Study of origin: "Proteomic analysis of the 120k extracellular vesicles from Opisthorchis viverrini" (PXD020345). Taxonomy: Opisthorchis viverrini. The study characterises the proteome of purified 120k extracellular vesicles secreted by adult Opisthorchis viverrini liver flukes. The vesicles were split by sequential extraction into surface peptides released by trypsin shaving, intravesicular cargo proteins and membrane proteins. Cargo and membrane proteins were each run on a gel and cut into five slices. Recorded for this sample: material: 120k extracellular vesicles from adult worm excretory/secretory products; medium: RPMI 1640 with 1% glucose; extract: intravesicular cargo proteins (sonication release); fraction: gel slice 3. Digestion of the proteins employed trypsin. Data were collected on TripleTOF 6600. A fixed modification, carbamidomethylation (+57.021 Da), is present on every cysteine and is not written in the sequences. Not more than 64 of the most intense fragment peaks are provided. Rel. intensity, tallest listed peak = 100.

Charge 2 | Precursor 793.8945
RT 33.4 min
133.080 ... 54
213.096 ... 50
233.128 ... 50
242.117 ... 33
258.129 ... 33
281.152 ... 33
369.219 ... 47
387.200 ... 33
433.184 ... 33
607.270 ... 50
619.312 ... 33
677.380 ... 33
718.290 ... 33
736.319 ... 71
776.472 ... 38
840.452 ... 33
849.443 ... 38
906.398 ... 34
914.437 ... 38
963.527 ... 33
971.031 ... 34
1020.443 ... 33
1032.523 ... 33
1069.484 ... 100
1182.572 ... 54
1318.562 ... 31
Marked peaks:
- y5+, 607.270
- y6+, 736.319
- y8+, 906.398
- y9+, 1069.484
- y10+, 1182.572
- y6-H2O+, 718.290
- b4-H2O+, 387.200
Peptide call: GFSLLYGLEPDM[+15.9949]TK
Conf.: probable
Other candidates: none close
Mods: oxidation on M12; Theoretical neutral mass: 1585.7698 Da; Error: +2.9 ppm; Explained intensity: 35%; Neutral mass: 1585.774 Da; Order taken from the database: G1-L4, G7-L8, P10-K14